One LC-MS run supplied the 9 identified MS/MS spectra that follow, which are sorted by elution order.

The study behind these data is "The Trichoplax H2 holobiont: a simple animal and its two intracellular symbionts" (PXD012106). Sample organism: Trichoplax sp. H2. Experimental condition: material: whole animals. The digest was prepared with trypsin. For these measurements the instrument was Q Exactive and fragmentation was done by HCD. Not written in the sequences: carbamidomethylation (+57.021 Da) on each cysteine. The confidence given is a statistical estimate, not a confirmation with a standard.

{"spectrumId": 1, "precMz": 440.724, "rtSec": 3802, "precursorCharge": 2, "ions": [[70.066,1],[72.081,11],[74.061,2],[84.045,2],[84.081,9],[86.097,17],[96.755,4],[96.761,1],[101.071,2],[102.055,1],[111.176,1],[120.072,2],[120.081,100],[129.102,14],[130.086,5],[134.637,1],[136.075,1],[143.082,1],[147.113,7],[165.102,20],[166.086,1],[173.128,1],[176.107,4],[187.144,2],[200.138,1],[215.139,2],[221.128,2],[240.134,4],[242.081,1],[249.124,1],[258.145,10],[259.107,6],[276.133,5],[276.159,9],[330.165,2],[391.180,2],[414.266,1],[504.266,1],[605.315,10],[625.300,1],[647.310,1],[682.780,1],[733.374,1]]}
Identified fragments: y1 +K at 147.11; y2 +E at 276.16; y3 +D at 391.18; y4 +L at 504.27; y5 +T at 605.32; y6 +Q at 733.37; b2 +FQ at 276.13; y1-18 at 129.10; y1-17 at 130.09; y2-18 at 258.15; b2-17 at 259.11; TL-28 internal at 187.14; TL internal at 215.14; TLD internal at 330.17; imm(T) at 74.06; imm(E-18) at 84.05; imm(K-17) at 84.08; imm(L/I) at 86.10; imm(Q) at 101.07; imm(E) at 102.06; imm(F) at 120.08
Peptide: FQTLDEK [0.99]

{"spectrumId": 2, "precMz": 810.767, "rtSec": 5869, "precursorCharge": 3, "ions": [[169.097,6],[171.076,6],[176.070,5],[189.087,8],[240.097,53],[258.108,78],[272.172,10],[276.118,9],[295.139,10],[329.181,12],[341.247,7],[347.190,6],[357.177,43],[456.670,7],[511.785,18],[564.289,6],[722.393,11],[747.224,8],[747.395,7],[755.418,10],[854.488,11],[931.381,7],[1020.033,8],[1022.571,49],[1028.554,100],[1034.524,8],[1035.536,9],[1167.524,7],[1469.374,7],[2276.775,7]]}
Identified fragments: y2 +PR at 272.17; y6 at 755.42; y7 +V at 854.49; y9 +PA at 1022.57; y9^2 at 511.79; y19^2 at 1028.55; b2 +TS at 189.09; b3 +S at 276.12; y19-17^2 at 1020.03; b2-18 at 171.08; b3-18 at 258.11; b4-18 at 357.18; PA internal at 169.10
Peptide: TSSVPATRPAQPSQPAVVQQQPR [0.90]

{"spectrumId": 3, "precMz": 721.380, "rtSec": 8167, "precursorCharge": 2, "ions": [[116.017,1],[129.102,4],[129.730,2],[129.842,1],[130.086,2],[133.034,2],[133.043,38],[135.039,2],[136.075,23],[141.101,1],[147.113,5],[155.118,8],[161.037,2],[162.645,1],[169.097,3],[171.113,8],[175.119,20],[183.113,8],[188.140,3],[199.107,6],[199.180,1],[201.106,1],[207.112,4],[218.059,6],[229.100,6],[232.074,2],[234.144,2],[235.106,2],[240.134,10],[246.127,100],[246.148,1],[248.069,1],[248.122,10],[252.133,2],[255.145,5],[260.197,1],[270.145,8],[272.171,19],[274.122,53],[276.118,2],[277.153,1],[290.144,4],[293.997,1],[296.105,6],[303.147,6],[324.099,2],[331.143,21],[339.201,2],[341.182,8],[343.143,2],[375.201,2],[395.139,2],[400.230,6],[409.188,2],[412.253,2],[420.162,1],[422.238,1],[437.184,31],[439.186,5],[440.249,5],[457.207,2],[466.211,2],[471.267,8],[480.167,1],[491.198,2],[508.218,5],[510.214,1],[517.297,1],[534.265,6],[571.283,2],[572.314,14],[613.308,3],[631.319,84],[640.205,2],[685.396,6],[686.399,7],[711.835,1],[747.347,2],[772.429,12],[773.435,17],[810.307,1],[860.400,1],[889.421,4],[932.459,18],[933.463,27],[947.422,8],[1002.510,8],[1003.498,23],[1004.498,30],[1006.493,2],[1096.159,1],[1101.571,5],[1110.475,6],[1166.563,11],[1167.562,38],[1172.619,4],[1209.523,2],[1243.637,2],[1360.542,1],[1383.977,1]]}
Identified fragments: y1 +K at 147.11; y2 +L at 260.20; y4 +EQ at 517.30; y7 +EEN at 889.42; y8 +L at 1002.51; y9 +V at 1101.57; y10 +A at 1172.62; b2 +TP at 199.11; b3 +A at 270.15; b4 +A at 341.18; b5 +V at 440.25; y1-18 at 129.10; y1-17 at 130.09; b3-18 at 252.13; b5-18 at 422.24; a2 at 171.11; a5 at 412.25
Peptide: TPAAVLEENEQLK [0.90]
Probably mixed in: CLYACSLTAQPR [z=2] - y1 at 175.12; y2 at 272.17; b2 at 274.12; y3 at 400.23; b3 at 437.18; y4 at 471.27; b4 at 508.22; y5 at 572.31; y6 at 685.40; y7 at 772.43; y8 at 932.46; y9 at 1003.50; y10 at 1166.56

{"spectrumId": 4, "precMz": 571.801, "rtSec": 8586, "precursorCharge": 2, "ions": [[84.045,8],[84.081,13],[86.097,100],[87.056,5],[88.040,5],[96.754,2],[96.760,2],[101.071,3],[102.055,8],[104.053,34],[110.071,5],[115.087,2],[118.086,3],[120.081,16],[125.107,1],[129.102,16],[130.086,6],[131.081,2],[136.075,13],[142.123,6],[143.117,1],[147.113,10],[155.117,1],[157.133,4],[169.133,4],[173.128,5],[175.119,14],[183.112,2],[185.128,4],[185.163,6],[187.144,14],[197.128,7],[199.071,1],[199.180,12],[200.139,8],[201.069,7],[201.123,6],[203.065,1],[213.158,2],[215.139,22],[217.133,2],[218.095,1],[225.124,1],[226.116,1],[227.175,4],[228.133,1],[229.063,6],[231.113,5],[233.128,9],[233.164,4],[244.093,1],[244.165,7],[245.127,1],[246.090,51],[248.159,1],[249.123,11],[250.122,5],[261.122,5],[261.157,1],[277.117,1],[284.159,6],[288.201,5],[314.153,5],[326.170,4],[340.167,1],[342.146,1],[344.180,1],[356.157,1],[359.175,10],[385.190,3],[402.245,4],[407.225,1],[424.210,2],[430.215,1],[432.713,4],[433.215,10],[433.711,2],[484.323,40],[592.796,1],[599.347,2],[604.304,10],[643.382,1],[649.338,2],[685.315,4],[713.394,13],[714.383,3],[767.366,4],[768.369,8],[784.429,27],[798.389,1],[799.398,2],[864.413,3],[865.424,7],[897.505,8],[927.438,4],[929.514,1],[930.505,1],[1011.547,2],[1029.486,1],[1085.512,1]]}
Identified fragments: y1 +R at 175.12; y2 +L at 288.20; y4 +PV at 484.32; y5 +D at 599.35; y6 +N at 713.39; y7 +A at 784.43; y8 +I at 897.51; y9 +N at 1011.55; b2 +MN at 246.09; b3 +I at 359.18; b4 +A at 430.22; b2-17 at 229.06; b3-17 at 342.15; a2 at 218.10; IA-28 internal at 157.13; PV-28 internal at 169.13; IA internal at 185.13; VL-28 internal at 185.16; PV internal at 197.13; NI-28 internal at 200.14; VL internal at 213.16; NI internal at 228.13; imm(L/I) at 86.10; imm(N) at 87.06; imm(D) at 88.04; imm(M) at 104.05
Peptide: MNIANDPVLR [0.99]
Probably mixed in: EFPYSDINR [z=2] - b2 at 277.12; y3 at 402.25; y5 at 604.30; y6 at 767.37; y7 at 864.41

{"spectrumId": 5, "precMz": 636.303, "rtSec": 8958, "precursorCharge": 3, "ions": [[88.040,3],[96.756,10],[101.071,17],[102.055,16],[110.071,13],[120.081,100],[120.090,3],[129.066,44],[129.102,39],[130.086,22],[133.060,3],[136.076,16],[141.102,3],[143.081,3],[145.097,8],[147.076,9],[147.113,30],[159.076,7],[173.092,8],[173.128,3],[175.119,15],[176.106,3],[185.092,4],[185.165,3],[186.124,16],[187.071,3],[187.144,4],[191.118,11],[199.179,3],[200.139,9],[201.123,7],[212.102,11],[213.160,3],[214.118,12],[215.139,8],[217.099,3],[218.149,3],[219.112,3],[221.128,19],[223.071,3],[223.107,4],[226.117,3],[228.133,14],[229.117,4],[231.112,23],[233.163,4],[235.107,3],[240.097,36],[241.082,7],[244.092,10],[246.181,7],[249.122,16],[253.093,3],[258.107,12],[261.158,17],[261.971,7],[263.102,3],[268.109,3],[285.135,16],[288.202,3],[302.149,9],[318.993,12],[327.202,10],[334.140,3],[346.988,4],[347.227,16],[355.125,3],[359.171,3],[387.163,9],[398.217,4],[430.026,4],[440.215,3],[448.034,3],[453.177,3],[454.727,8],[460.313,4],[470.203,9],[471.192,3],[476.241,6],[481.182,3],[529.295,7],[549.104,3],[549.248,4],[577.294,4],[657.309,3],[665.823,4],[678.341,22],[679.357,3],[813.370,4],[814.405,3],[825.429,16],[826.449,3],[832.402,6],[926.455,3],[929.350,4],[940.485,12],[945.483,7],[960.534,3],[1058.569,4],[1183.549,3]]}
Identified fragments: y1 +K at 147.11; y2 +V at 246.18; y3 +T at 347.23; y4 +I at 460.31; y9 at 940.49; y12^2 +FDQ at 665.82; b2 +EQ at 258.11; y1-18 at 129.10; y1-17 at 130.09; y12-17^2 at 657.31; b2-18 at 240.10; b2-17 at 241.08; b3-18 at 387.16; a1 at 102.06; AFD internal at 334.14; imm(D) at 88.04; imm(Q) at 101.07; imm(H) at 110.07; imm(F) at 120.08
Peptide: EQFTAFDQDGNGHITVK [0.99]

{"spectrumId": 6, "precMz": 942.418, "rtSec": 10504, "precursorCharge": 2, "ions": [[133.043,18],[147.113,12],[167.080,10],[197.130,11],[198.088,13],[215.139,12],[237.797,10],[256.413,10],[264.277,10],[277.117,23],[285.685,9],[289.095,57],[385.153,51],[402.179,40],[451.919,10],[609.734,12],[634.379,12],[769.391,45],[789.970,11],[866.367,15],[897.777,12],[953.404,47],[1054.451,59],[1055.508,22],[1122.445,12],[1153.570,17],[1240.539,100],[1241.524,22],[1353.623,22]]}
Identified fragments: y1 +K at 147.11; y8 at 866.37; y9 +S at 953.40; y10 +T at 1054.45; y11 +W at 1240.54; y12 +I at 1353.62; b3-18 at 385.15; a2 at 215.14; CQ internal at 289.10; LCQ internal at 402.18; imm(C(cam)) at 133.04
Peptide: ELCQIWTSSEATDSEK [0.90]

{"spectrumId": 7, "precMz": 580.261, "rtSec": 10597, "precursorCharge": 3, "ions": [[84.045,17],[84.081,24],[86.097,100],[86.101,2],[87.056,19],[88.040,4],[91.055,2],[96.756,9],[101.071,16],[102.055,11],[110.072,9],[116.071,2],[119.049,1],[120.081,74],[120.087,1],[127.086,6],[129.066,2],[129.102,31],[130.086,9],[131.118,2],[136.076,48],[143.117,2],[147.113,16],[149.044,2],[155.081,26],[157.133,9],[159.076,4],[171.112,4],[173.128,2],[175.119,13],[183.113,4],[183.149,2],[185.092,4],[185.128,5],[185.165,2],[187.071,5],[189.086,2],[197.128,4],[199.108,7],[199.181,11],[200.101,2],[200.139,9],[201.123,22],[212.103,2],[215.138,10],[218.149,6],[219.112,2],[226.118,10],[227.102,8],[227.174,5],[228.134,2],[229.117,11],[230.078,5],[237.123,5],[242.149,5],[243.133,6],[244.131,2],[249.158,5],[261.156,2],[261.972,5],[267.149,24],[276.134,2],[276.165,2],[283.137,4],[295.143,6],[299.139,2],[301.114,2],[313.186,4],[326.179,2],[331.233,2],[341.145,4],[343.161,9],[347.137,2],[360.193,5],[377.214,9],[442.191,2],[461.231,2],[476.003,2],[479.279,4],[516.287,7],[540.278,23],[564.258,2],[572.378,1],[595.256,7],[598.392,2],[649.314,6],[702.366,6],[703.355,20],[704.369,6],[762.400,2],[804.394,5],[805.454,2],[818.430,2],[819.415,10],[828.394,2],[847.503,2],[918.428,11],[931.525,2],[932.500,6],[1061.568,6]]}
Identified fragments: y1 +R at 175.12; y2 +T at 276.17; y3 +T at 377.21; y4 +Y at 540.28; y6 +TY at 804.39; y7 +N at 918.43; b2 +FF at 295.14; b5 +ADN at 595.26; y3-17 at 360.19; y9-17^2 at 564.26; a2 at 267.15; ADN internal at 301.11; NPE internal at 341.15; PENT internal at 442.19; imm(E-18) at 84.05; imm(N) at 87.06; imm(D) at 88.04; imm(E) at 102.06; imm(F) at 120.08; imm(Y) at 136.08
Peptide: FFADNPENTYYTTR [0.99]
Probably mixed in: DIIGLAETGSGK [z=2] - y1 at 147.11; b2 at 229.12; y7 at 649.31; y8 at 762.40; y9 at 819.42; y10 at 932.50

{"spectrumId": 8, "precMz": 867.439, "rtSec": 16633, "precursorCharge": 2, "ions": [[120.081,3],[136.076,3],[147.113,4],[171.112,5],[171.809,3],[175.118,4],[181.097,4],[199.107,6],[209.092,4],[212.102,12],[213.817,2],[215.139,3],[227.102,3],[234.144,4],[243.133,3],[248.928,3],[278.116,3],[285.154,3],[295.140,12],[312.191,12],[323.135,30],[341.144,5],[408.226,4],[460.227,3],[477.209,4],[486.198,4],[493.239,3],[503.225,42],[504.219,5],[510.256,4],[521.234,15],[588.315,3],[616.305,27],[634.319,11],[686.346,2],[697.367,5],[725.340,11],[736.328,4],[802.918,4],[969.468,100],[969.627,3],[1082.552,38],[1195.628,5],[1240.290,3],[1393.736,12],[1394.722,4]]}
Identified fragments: y1 +K at 147.11; y2 +S at 234.14; y4 +FE at 510.26; y7 +SGA at 725.34; y9 +PF at 969.47; y10 +I at 1082.55; y11 +I at 1195.63; y13 +PT at 1393.74; y13^2 at 697.37; y15^2 +PN at 802.92; b2 +EP at 227.10; b3 +N at 341.14; b2-18 at 209.09; b3-18 at 323.14; b5-18 at 521.23; b6-18 at 634.32; a2 at 199.11; PN internal at 212.10; TI internal at 215.14; PTI internal at 312.19; imm(F) at 120.08
Peptide: EPNPTIIPFSGAFESK [0.99]

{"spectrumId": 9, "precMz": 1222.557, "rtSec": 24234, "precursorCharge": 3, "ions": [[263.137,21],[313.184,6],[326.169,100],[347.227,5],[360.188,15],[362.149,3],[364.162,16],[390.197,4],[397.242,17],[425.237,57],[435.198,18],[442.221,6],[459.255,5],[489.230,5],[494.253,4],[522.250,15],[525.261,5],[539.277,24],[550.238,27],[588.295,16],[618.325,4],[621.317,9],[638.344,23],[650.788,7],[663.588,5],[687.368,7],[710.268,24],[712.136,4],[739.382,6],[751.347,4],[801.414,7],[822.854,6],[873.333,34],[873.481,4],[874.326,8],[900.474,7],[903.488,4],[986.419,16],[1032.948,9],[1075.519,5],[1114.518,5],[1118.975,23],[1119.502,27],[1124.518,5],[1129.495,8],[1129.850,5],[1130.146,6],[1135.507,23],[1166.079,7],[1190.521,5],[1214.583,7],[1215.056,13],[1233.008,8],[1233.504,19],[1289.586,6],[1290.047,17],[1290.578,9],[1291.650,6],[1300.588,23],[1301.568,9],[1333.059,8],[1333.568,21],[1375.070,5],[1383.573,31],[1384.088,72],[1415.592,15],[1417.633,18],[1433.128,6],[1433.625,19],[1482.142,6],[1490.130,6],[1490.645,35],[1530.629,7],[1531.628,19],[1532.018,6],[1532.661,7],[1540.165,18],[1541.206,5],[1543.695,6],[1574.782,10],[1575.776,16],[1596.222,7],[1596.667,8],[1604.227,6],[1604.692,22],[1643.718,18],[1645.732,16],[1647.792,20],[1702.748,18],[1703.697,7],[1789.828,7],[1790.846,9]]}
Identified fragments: y3 +CGK at 364.16; y4 +W at 550.24; y5 +C at 710.27; y6 +Y at 873.33; y7 +I at 986.42; y8 +K at 1114.52; y10 +GE at 1300.59; y10^2 at 650.79; y11 +D at 1415.59; y12 +D at 1530.63; y13 +L at 1643.72; y20^2 at 1233.01; y22^2 +SL at 1333.06; y23^2 +T at 1383.57; y24^2 +V at 1433.13; y25^2 +N at 1490.13; y27^2 +EV at 1604.23; b2 +VY at 263.14; b3 +P at 360.19; b4 +V at 459.26; b5 +E at 588.30; b6 +V at 687.37; b7 +N at 801.41; b8 +V at 900.47; y23-17^2 at 1375.07; VNV internal at 313.18; PVE internal at 326.17; PVEV internal at 425.24; YPVE internal at 489.23; PVEVN internal at 539.28; PVEVNV internal at 638.34; y20^2 iso1 at 1233.50; y22^2 iso1 at 1333.57; y24^2 iso1 at 1433.63
Peptide: VYPVEVNVTSLNDGDCFILDDGEKIYCWCGK [0.99]